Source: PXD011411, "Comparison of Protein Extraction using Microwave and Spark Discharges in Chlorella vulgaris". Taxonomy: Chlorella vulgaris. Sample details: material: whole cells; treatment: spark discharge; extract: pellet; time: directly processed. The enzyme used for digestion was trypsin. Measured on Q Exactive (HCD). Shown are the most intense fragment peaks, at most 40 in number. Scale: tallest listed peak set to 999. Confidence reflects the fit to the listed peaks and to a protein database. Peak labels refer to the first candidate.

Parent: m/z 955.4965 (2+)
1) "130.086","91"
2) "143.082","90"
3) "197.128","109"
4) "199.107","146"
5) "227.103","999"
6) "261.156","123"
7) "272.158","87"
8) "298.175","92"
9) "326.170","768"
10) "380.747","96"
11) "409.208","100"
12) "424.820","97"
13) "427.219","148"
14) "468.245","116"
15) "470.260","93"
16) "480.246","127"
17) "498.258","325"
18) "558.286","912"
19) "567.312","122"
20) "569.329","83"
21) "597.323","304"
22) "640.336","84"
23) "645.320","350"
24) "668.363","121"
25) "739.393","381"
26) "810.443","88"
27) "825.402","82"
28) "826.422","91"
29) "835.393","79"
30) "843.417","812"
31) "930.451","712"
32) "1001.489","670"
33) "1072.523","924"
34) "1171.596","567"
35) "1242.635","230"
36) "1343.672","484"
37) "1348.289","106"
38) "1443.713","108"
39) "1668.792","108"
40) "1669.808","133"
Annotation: y1-NH3 = 130.086, b2 = 143.082, VP internal = 197.128, PT internal = 199.107, PE internal = 227.103, y3 = 261.156, VTA internal = 272.158, VPE internal = 326.170, PEVT internal = 427.219, b5 = 468.245, PEVTA internal = 498.258, y6 = 558.286, b6 = 567.312, PEVTAV internal = 597.323, y7 = 645.320, b7 = 668.363, b8 = 739.393, y9-H2O = 825.402, y18-NH3++ = 826.422, y9 = 843.417, y10 = 930.451, y11 = 1001.489, y12 = 1072.523, y13 = 1171.596, y14 = 1242.635, y15 = 1343.672
Rank 1: AAVPEVTAVAASPTSPAEGGK, probability 0.99
Molecular formula: C82H136N22O30; Calculated monoisotopic mass: 1908.9793 Da; Mass error: -0.4 ppm; Cleavages seen: 12 of 20; Species: Chlorella vulgaris; Precursor neutral mass: 1908.978 Da